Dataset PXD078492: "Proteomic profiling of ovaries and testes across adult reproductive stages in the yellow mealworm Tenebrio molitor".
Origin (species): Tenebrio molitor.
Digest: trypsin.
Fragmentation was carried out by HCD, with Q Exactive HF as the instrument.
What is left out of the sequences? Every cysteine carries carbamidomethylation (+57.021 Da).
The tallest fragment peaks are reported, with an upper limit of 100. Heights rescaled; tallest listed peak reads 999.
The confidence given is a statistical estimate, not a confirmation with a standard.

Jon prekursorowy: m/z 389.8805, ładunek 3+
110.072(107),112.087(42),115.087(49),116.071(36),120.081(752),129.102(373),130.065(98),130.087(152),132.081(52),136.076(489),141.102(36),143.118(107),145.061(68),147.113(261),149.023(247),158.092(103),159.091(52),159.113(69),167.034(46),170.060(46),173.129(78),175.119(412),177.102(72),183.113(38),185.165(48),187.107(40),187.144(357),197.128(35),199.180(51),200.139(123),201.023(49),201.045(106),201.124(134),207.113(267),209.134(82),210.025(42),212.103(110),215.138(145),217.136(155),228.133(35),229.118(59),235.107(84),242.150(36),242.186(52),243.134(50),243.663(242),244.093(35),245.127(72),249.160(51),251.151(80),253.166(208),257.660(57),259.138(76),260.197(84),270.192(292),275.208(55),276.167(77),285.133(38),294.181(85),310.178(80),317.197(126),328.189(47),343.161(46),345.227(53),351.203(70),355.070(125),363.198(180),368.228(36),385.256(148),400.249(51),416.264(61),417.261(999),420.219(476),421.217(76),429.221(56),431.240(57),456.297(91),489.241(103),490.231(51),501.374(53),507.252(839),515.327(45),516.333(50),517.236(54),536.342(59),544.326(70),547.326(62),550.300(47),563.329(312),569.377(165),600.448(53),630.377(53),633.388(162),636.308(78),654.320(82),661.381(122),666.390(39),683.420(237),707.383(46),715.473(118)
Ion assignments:
| m/z | ion |
|---|---|
| 175.119 | y1 |
| 276.167 | y2 |
| 363.198 | y3 |
| 420.219 | y4 |
| 507.252 | y5 |
| 654.320 | y6 |
| 270.192 | b2 |
| 417.261 | b3 |
| 209.134 | b3++ |
| 257.660 | b4++ |
| 661.381 | b5 |
| 158.092 | y1-NH3 |
| 259.138 | y2-NH3 |
| 489.241 | y5-H2O |
| 245.127 | y5-H2O++ |
| 636.308 | y6-H2O |
| 253.166 | b2-NH3 |
| 633.388 | a5 |
| 112.087 | immonium R-NH3 |
| 120.081 | immonium F |
Peptide: LRFPFSGSTR
Match confidence: secure, 99%
PTMs: none | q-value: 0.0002 | Source protein: Large ribosomal subunit protein eL14 (GEV33_013619, A0A8J6H6I3) | Residues: 62-71 | Order not shown by the fragments: L1-R2